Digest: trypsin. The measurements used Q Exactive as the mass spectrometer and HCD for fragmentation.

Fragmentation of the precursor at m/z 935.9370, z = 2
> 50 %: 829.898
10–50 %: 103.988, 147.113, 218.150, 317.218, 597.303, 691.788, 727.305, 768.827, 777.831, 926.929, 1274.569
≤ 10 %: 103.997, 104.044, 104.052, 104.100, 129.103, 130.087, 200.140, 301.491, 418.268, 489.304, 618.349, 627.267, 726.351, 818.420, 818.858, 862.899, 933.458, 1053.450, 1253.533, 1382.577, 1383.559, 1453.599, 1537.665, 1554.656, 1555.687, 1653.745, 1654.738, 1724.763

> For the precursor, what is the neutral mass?
1869.859 Da, from (m/z − 1.00728) × 2.

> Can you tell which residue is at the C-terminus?
Lysine, symbol K.

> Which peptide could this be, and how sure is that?
* PDLRDPEDDAEEATVAK (confidence 99%)

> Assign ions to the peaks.
129.103 y1-H2O; 130.087 y1-NH3; 147.113 y1; 200.140 y2-H2O; 218.150 y2; 317.218 y3; 418.268 y4; 489.304 y5; 597.303 b5; 618.349 y6; 627.267 b11^2; 691.788 b12^2; 727.305 b13^2; 768.827 b14-H2O^2; 777.831 b14^2; 818.420 y8; 818.858 b15-NH3^2; 829.898 y15^2; 862.899 b16^2; 926.929 precursor-H2O^2; 933.458 y9; 1053.450 b9; 1253.533 b11; 1274.569 y12; 1382.577 b12; 1453.599 b13; 1554.656 b14; 1653.745 b15; 1654.738 b15 M+1; 1724.763 b16

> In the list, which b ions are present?
b5, b9, b11, b12, b13, b14, b15 and b16.

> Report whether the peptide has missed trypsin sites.
No cut occurred after R4, so the count is 1.